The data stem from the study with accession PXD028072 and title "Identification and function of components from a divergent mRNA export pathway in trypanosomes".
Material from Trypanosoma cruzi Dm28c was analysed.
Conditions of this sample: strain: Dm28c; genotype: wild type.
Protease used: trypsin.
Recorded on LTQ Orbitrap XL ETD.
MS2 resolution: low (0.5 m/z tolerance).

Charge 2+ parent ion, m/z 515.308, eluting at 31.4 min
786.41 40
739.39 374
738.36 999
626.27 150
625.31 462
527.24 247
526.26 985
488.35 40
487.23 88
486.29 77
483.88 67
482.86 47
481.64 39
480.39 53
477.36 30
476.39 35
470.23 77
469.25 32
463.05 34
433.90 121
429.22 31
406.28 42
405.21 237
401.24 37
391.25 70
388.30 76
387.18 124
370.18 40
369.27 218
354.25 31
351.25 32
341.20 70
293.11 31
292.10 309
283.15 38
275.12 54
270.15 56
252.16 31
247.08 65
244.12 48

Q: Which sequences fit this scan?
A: YKLVPGQPK [99%]

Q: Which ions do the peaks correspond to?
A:
  244.12 y2
  275.12 b2-NH3
  292.10 b2
  354.25 y3-H2O
  387.18 b3-H2O
  405.21 b3
  406.28 b3 isotope
  429.22 y4
  433.90 y8²⁺
  486.29 b4-H2O
  487.23 b4-NH3
  526.26 y5
  527.24 y5 isotope
  625.31 y6
  626.27 y6 isotope
  738.36 y7
  739.39 y7 isotope
  786.41 b7

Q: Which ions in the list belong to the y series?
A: y2, y4, y5, y6, y7 and y8.

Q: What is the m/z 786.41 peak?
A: The peak at m/z 786.41 is b7: the first 7 residues (YKLVPGQ), charge 1+.

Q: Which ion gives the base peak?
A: You are looking at y7 at m/z 738.36, which corresponds to the last 7 residues (LVPGQPK), charge 1+.